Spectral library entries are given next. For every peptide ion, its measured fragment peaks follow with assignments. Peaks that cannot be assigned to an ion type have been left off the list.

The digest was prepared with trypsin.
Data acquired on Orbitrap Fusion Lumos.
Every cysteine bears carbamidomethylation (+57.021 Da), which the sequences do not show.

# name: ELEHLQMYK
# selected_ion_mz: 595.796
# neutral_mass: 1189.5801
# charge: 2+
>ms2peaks
104.053 14 (imm. M)
110.071 13 (imm. H)
129.102 100 (y1-H2O)
130.086 18 (y1-NH3)
136.076 22 (imm. Y)
147.113 33 (y1)
215.139 37 (a2)
310.176 20 (y2)
441.221 16 (y3)
491.225 16 (b4-H2O)
509.235 9 (b4)
552.251 10 (y4-NH3)
569.276 13 (y4)
604.310 12 (b5-H2O)
622.322 10 (b5)
682.358 21 (y5)
732.373 29 (b6-H2O)
750.380 16 (b6)
819.417 49 (y6)
863.404 16 (b7-H2O)
881.424 13 (b7)
930.451 11 (y7-H2O)
948.458 22 (y7)
1027.467 9 (b8-NH3)
//
Reliability: very high